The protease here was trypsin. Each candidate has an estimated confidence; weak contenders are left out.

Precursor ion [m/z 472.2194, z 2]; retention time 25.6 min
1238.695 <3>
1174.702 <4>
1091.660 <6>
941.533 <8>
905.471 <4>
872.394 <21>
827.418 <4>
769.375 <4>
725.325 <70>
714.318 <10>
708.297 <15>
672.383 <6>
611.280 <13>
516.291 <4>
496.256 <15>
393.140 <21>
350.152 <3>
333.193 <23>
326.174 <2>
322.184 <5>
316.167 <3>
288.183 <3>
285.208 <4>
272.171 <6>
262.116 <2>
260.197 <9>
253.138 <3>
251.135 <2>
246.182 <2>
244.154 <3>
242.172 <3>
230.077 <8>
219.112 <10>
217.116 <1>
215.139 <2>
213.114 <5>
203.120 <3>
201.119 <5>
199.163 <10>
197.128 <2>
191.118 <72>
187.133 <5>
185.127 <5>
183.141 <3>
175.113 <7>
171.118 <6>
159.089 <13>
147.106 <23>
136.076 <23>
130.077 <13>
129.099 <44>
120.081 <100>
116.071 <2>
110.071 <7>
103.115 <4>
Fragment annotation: 333.193 [y2], 496.256 [y3], 611.280 [y4], 725.325 [y5], 872.394 [y6], 219.112 [b2], 316.167 [y2-NH3], 708.297 [y5-NH3], 191.118 [a2], 230.077 [int. ND], 262.116 [int. FN], 350.152 [int. YW], 393.140 [int. NDY], 120.081 [immonium F], 136.076 [immonium Y], 159.089 [immonium W]
First choice: AFNDYWK
How sure: very high, 99%
Mods: none | Chemical formula: C46H58N10O12 | Error: +0.7 ppm | Share of listed intensity explained: 63% | Bond coverage: 5 of 6 | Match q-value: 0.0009 | Measured neutral mass: 942.424 Da | Stretches of unproven order: W6-K7